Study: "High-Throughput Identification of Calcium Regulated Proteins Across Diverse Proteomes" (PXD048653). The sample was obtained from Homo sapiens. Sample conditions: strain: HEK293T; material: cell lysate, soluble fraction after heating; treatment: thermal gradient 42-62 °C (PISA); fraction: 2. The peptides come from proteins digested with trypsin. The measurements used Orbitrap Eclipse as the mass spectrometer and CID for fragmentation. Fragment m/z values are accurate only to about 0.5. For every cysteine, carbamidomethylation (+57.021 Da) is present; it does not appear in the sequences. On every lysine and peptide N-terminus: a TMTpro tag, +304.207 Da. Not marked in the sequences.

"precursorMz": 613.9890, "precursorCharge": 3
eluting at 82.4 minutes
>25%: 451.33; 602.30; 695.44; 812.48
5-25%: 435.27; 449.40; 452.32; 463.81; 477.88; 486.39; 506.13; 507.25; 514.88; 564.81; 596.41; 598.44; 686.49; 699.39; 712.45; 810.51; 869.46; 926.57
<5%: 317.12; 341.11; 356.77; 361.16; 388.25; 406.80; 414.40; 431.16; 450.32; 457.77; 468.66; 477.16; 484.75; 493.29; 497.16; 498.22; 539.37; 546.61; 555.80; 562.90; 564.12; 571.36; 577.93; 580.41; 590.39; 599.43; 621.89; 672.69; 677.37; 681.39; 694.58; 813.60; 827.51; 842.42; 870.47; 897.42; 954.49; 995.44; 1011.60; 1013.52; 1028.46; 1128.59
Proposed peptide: FSCLGGSDNFK
Match probability: 0.99
Lower-ranked matches: none
Modifications: only the fixed ones | Explained intensity: 52% | Backbone bonds with an ion: 9 of 10 | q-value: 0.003 | Measured neutral mass: 1838.945 Da | Specificity: one end was not made by the enzyme
Peak identities: y(1) (451.33), b(4) (812.48), y(2) (598.44), b(7)^2 (507.25), b(5) (869.46), b(3) (699.39), b(6)^2 (463.81), y(3) (712.45), b(10)-18^2 or y(10)-17^2 (686.49), b(6) (926.57), y(4)-17 (810.51), b(5)^2 (435.27), y(6)^2 (486.39), y(7)^2 (514.88), b(8)^2 (564.81), y(8)^2 (571.36), b(8) (1128.59), b(3)-18 (681.39), y(2) M+1 (599.43), y(4) (827.51), y(4)^2 (414.40), b(7) (1013.52), y(5)^2 (457.77), b(8)-18^2 (555.80), b(2) (539.37), b(5) M+1 (870.47), y(6)-17 (954.49), b(4) M+1 (813.60)